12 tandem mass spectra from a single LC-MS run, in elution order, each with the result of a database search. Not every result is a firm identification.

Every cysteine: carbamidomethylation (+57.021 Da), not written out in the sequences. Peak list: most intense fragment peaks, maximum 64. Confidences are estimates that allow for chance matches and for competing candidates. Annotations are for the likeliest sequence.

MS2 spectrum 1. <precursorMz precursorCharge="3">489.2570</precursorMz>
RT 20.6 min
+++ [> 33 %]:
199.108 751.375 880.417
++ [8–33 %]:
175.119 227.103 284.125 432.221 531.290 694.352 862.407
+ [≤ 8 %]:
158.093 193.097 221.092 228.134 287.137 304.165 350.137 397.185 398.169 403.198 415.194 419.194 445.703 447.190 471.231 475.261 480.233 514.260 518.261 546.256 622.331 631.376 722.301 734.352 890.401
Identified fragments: 447.19 b4-NH3+; 722.30 b6+; 631.38 y5+
Putative IDs:
- N(+0.98)GYKEEIENLKK, 0.50
- KIDDYLWVEQR picked at isotope +1, 0.15

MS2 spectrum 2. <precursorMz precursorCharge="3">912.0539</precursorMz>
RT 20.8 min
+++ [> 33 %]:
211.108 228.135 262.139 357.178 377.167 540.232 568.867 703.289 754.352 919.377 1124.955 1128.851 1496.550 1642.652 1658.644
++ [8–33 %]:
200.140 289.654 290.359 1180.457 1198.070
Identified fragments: 228.14 b2+; 357.18 b3+; 1124.96 y18++; 1658.64 y13+; 262.14 y2+; 540.23 y4+; 919.38 y7+; 377.17 y3+; 211.11 b2-NH3+; 754.35 internal PNEHIY; 703.29 y5+; 1180.46 y19-NH3++; 200.14 a2+
Putative IDs:
- INEQPNEHIYSNTCNDTYYDDK picked at isotope +1, 0.85

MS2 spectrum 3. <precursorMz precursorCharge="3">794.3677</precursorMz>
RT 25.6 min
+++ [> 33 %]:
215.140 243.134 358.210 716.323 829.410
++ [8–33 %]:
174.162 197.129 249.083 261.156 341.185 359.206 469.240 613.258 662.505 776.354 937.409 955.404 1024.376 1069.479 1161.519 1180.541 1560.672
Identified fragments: 215.14 a2+; 716.32 y6+; 358.21 y3+; 243.13 b2+; 829.41 y7+; 1069.48 y18++; 261.16 y2+; 776.35 b13++; 469.24 y4-H2O+; 341.19 y3-NH3+
Putative IDs:
- EILLEDHDVDNEEINDEPNK picked at isotope +1, 0.90

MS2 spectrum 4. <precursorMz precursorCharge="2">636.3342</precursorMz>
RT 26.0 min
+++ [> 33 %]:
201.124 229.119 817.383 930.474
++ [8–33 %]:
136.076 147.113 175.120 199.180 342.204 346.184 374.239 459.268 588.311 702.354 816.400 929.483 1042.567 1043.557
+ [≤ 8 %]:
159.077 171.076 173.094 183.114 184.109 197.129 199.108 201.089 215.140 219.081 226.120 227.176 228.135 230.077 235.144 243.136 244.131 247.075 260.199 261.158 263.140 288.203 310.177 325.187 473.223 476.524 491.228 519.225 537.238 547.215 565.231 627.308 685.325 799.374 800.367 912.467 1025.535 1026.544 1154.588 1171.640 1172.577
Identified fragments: 229.12 b2+; 817.38 y7+; 930.47 y8+; 201.12 a2+; 342.20 b3+; 1043.56 y9+; 702.35 y6+; 199.18 internal IL-CO; 459.27 y4+; 346.18 y3+; 588.31 y5+; 175.12 y1+; 215.14 internal EI-CO; 799.37 y7-H2O+; 227.18 internal IL; 685.33 y6-NH3+; 1154.59 y10-H2O+; 1026.54 y9-H2O+ isotope; 230.08 internal N(+0.98)N; 243.14 internal EI; 1025.54 y9-H2O+
Putative IDs:
- VEILN(+0.98)NELGNR, 0.98

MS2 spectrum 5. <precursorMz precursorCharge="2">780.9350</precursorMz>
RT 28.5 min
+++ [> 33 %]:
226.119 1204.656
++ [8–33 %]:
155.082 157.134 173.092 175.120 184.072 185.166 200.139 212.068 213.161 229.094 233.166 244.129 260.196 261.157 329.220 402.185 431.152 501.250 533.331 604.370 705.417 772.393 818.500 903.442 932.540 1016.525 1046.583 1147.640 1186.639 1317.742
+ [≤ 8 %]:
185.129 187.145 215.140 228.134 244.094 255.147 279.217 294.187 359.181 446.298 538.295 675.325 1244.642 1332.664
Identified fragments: 226.12 b3-H2O+; 1204.66 y12+; 705.42 y7+; 155.08 b2-H2O+; 1046.58 y10+; 1147.64 y11+; 229.09 internal NN; 818.50 y8+; 157.13 internal AI-CO; 604.37 y6+; 1317.74 y13+; 932.54 y9+; 260.20 y2+; 1186.64 y12-H2O+; 244.13 b3+; 533.33 y5+; 185.17 internal VL-CO; 200.14 internal NL-CO; 173.09 b2+; 213.16 internal VL; 185.13 internal AI; 446.30 y4+; 187.15 internal LT-CO; 228.13 internal NL; 215.14 internal LT
Putative IDs:
- ATAIGTNNLTASSVLK, 0.99

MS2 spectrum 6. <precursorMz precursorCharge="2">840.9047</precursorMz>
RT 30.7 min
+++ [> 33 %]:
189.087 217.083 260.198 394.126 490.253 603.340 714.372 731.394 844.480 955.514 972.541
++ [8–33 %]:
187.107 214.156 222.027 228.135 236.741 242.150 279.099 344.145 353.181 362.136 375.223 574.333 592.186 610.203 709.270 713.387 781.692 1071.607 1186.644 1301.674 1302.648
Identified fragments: 490.25 y4+; 394.13 internal YDD; 603.34 y5+; 844.48 y7+; 972.54 y8+; 260.20 y2+; 731.39 y6+; 217.08 b2+; 714.37 y6-NH3+; 955.51 y8-NH3+; 189.09 a2+; 1071.61 y9+; 375.22 y3+; 362.14 b3-H2O+; 1301.67 y11+; 610.20 b5+; 279.10 internal YD; 713.39 y6-H2O+; 1186.64 y10+; 709.27 b6+; 242.15 internal QI; 344.15 internal IN(+0.98)D; 228.14 internal VQ; 592.19 b5-H2O+; 214.16 internal QI-CO
Putative IDs:
- DTYDDVQIQIN(+0.98)DLK, 0.99

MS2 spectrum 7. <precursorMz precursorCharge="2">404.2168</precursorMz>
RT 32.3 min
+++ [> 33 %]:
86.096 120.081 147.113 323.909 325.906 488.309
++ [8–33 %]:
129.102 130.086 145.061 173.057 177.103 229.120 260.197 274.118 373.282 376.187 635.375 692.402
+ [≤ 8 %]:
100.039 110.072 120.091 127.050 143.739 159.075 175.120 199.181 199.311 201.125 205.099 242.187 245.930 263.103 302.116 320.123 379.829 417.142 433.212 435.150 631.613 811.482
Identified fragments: 120.08 immonium F; 147.11 y1+; 488.31 y4+; 86.10 immonium L/I; 145.06 a2+; 692.40 y6+; 177.10 internal GF-CO; 130.09 y1-NH3+; 129.10 y1-H2O+; 635.38 y5+; 260.20 y2+; 173.06 b2+; 376.19 internal FDL; 373.28 y3+; 229.12 internal DL; 263.10 internal FD; 433.21 internal GFDL; 320.12 b3+; 435.15 b4+; 201.13 internal DL-CO; 205.10 internal GF; 417.14 b4-H2O+; 302.12 b3-H2O+; 242.19 y2-H2O+
Putative IDs:
- N(+0.98)GFDLLK, 0.99

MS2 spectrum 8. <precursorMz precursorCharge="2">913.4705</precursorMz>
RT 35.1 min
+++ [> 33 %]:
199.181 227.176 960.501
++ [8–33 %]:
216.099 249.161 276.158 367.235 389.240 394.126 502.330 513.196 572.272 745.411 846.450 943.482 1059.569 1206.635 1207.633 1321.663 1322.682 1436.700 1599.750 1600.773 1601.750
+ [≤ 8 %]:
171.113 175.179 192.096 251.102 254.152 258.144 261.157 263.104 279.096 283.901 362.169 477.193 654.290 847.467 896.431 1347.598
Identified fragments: 199.18 a2+; 227.18 b2+; 960.50 y8+; 1599.75 y13+; 1059.57 y9+; 1436.70 y12+; 394.13 internal YDD; 389.24 y3+; 216.10 internal NT; 1207.63 y10+ isotope; 1206.64 y10+; 1321.66 y11+; 943.48 y8-NH3+; 846.45 y7+; 276.16 y2+; 745.41 y6+; 502.33 y4+; 258.14 y2-H2O+; 263.10 internal DF; 279.10 internal YD; 251.10 internal YD-CO; 362.17 internal DFV
Putative IDs:
- IIYDDFVNTNELIEK, 0.99

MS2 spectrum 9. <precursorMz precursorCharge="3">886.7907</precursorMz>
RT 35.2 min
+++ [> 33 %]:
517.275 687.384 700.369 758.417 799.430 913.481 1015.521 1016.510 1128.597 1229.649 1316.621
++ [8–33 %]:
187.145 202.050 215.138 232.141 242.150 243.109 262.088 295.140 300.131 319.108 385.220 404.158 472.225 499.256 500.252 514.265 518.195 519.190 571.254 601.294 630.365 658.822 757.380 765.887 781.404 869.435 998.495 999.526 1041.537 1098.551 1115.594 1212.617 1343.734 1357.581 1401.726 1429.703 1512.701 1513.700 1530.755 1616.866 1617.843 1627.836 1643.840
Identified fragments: 799.43 b7+; 758.42 y7+; 1015.52 y9+; 1229.65 y11+; 687.38 y6+; 700.37 b6+; 1128.60 y10+; 913.48 b8+; 1316.62 b11+; 517.28 y4+; 998.50 y9-NH3+; 187.15 internal IT-CO; 1098.55 b10+; 1513.70 b13-NH3+; 1041.54 b9+; 765.89 b13++; 499.26 y4-H2O+; 514.27 b4+; 1530.76 b13+; 385.22 b3+; 500.25 y4-NH3+; 630.37 y5+; 1643.84 b14+; 243.11 internal NQ; 1429.70 b12+; 658.82 b11++; 215.14 internal IT; 601.29 b5+; 869.44 y8-H2O+; 1212.62 y11-NH3+; 1617.84 y14+; 242.15 internal LQ; 404.16 internal QGW(+31.99); 757.38 b13-NH3++; 300.13 internal NQG
Putative IDs:
- RVEESVVNQGW(+31.99)ITLQEAGINLDR, 0.90

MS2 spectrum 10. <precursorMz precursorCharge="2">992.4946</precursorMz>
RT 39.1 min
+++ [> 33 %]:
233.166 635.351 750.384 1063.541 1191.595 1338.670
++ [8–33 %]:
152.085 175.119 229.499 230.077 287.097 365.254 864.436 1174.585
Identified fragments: 1338.67 y11+; 1063.54 y9+; 750.38 y6+; 635.35 y5+; 1191.60 y10+; 233.17 a2+; 230.08 internal ND; 1174.59 y10-NH3+; 287.10 internal NDG; 175.12 y1+
Putative IDs:
- FINDGVFQAELN(+0.98)EFLAR, 0.90

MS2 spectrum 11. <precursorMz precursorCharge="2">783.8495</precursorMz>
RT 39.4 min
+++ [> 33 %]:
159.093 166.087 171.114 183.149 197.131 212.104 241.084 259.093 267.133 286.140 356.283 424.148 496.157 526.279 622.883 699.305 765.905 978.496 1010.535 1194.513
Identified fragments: 267.13 y2+; 241.08 b2-H2O+; 159.09 immonium W; 166.09 y1+; 259.09 b2+; 978.50 y8+
Putative IDs:
- EENSEAGFHIWTF, 0.90

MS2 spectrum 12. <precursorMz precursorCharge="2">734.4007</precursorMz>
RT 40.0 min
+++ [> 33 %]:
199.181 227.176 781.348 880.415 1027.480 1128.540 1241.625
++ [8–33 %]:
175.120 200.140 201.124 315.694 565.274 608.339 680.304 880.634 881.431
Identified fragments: 199.18 a2+; 227.18 b2+; 1128.54 y9+; 781.35 y6+; 880.42 y7+; 1241.63 y10+; 1027.48 y8+; 680.30 y5+; 565.27 y4+; 175.12 y1+; 201.12 internal VT
Putative IDs:
- ILLTFVTDFNER, 0.99

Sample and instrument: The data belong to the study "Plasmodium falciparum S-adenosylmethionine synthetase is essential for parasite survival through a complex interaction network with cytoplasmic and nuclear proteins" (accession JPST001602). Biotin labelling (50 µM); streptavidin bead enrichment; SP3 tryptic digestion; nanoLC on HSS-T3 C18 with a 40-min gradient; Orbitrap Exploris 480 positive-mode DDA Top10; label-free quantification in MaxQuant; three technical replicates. Sample conditions: organism: Plasmodium falciparum; strain: NF54; extract: streptavidin pull-down of biotinylated proteins; method: nanoLC-MS/MS Orbitrap Exploris 480 DDA positive mode. The digesting enzyme was trypsin. The fragments were produced by HCD.